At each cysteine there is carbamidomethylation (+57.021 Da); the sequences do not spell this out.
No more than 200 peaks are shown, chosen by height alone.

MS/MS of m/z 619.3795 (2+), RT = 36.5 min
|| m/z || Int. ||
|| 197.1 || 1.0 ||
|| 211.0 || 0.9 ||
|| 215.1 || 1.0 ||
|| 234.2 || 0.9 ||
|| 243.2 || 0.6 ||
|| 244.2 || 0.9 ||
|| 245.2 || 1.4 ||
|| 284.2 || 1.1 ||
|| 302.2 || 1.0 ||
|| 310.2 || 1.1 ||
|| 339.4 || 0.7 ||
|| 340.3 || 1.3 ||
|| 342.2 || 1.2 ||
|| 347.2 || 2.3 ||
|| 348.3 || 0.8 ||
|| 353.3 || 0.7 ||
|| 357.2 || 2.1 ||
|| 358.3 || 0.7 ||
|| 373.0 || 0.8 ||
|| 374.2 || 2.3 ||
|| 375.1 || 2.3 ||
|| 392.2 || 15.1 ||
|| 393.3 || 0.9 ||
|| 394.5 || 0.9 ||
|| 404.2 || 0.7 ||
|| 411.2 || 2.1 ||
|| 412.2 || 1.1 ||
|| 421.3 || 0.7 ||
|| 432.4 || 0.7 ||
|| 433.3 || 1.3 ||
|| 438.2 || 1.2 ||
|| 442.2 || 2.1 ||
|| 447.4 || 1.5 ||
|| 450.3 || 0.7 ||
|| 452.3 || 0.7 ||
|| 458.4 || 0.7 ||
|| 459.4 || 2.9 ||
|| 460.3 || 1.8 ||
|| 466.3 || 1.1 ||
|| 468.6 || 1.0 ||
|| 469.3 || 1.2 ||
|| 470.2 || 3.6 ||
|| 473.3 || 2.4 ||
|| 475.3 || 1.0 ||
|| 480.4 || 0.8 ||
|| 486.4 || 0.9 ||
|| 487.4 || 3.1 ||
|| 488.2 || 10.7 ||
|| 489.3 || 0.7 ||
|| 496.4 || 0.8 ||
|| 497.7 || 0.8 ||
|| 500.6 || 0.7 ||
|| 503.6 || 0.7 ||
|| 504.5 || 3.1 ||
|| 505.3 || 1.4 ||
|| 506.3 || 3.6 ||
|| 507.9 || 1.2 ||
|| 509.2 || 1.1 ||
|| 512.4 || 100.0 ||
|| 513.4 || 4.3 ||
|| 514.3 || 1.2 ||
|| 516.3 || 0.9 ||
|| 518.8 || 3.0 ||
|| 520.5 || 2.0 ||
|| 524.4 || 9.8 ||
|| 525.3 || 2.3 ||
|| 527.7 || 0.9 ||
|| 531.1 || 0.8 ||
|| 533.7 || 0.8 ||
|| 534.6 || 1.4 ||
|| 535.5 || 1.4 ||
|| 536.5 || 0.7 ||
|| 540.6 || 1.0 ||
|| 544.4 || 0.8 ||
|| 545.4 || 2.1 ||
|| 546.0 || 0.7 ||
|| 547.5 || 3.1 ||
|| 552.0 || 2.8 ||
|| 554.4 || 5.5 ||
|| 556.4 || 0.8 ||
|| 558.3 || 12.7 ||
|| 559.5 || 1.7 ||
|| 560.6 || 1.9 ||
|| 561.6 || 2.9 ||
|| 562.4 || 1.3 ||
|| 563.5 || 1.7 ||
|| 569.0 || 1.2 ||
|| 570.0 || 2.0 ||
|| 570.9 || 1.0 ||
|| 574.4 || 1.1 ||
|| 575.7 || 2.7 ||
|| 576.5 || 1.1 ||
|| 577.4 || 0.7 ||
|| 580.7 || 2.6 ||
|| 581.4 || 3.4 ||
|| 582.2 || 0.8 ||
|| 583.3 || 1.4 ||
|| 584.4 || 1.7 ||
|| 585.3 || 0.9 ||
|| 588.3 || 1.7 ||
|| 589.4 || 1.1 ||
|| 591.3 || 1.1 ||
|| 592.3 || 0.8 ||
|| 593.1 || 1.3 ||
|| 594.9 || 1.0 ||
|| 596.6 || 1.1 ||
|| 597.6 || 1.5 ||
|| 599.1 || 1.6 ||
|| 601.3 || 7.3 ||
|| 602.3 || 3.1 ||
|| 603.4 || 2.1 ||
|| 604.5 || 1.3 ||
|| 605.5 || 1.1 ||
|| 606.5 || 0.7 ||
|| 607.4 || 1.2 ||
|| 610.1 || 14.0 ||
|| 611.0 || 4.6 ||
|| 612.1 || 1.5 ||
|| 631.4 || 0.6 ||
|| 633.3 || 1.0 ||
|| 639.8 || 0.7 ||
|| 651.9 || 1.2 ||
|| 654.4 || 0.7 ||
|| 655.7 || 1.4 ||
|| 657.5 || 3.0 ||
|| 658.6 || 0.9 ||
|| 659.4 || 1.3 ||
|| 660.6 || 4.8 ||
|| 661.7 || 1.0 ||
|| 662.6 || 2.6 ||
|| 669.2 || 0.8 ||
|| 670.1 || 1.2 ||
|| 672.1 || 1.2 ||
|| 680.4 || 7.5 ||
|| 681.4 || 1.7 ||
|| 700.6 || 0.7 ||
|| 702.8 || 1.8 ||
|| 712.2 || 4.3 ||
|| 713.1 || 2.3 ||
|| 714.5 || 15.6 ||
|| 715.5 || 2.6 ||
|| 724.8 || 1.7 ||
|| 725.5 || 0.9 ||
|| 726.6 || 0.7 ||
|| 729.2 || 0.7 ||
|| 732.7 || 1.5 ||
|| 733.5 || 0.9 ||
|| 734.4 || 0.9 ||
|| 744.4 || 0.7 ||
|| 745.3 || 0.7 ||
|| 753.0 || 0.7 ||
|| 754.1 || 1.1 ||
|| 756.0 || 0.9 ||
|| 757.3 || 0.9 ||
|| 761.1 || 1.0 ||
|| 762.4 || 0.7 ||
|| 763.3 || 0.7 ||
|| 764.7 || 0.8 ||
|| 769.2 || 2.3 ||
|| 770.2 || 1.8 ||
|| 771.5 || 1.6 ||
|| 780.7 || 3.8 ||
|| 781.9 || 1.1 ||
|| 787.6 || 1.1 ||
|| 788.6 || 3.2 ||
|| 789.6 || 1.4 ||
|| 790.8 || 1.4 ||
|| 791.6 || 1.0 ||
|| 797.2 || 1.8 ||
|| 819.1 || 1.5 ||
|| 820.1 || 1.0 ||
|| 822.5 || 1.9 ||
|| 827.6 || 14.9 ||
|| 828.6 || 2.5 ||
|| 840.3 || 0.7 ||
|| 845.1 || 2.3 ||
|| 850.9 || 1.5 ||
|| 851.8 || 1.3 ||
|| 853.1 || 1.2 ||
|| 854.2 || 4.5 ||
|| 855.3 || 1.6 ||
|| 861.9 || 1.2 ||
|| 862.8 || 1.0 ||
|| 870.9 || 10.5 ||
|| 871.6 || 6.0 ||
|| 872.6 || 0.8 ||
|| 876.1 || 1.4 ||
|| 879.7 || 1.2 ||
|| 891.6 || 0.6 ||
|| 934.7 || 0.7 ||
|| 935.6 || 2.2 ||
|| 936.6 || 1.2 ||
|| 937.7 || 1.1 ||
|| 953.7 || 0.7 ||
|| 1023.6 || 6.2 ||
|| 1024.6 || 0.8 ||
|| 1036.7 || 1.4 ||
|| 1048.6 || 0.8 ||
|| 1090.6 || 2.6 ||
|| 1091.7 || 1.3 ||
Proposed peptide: TLPVIGVPVQSK (0.99)
Mods: none
Chemical formula: C57H100N14O16
Theoretical neutral mass: 1236.7442 Da
Precursor error: +0.2 ppm
Intensity explained: 38%
Cleavages seen: 5 of 11
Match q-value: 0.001
Protein match: N5-carboxyaminoimidazole ribonucleotide mutase (purE, P12044)
Organism: Bacillus subtilis
Neutral mass: 1236.744 Da
Peptide ends: one end was not made by the enzyme
Residues the ladder does not order: T1-L2, P3-V4, P8-K12
Labelled peaks: b4 at 411.2, b5-H2O at 506.3, y10^2+ at 512.4, b5 at 524.4, b5 13C at 525.3, y5 at 558.3, b6 at 581.4, b6 13C at 582.2, precursor-H2O^2+ at 610.1, y6 at 657.5, y6 13C at 658.6, y7 at 714.5, y7 13C at 715.5, y8 at 827.6, y8 13C at 828.6, y10 at 1023.6, y10 13C at 1024.6

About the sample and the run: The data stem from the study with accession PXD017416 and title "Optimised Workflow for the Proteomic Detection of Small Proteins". In terms of species, the sample is from Bacillus subtilis subsp. subtilis str. 168. The sample: strain: 168 trp+; material: cells (intracellular proteins); extract: Lys-C digest; method: LTQ Orbitrap Elite, CID. Acquired with CID fragmentation. The fragment scans are low resolution (about ±0.5 m/z).